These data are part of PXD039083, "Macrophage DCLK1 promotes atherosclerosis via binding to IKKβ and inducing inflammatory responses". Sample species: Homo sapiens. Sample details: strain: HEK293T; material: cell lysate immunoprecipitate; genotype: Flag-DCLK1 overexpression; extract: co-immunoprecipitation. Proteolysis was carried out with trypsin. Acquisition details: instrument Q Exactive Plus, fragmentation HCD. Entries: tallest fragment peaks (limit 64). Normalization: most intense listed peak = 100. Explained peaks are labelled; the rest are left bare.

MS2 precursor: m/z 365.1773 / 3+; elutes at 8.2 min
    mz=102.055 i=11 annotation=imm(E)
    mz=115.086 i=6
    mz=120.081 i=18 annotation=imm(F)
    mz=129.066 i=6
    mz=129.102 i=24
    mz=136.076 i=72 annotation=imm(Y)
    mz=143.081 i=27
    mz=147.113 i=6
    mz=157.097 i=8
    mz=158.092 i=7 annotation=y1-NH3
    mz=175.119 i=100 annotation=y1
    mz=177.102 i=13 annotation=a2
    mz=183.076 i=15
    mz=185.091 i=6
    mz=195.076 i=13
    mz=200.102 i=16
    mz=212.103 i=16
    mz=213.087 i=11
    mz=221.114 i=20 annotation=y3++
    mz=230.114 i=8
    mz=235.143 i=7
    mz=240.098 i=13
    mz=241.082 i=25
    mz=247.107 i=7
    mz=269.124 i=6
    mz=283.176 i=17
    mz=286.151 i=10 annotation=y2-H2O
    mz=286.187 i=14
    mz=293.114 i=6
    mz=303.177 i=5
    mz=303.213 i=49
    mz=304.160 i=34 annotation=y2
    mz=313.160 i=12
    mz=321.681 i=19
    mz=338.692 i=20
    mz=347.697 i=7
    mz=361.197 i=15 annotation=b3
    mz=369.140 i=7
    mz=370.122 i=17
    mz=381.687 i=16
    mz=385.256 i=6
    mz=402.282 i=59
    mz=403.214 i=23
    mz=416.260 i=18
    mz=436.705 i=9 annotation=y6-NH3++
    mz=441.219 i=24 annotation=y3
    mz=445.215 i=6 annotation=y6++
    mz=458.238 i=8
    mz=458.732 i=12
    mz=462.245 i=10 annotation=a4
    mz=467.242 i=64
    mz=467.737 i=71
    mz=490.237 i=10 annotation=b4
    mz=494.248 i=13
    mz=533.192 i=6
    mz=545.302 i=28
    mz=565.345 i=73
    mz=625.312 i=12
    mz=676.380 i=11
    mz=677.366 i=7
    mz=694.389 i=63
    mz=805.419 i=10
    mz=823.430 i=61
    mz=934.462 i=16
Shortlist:
* GFREYHER [high]
Molecular formula: C48H68N16O14
Calculated monoisotopic mass: 1092.5101 Da
Error: -0.0 ppm
Protein match: Histone acetyltransferase type B catalytic subunit (HAT1, O14929)
Protein's organism: Homo sapiens
Precursor neutral mass: 1092.510 Da
Residues the ladder does not order: G1-F2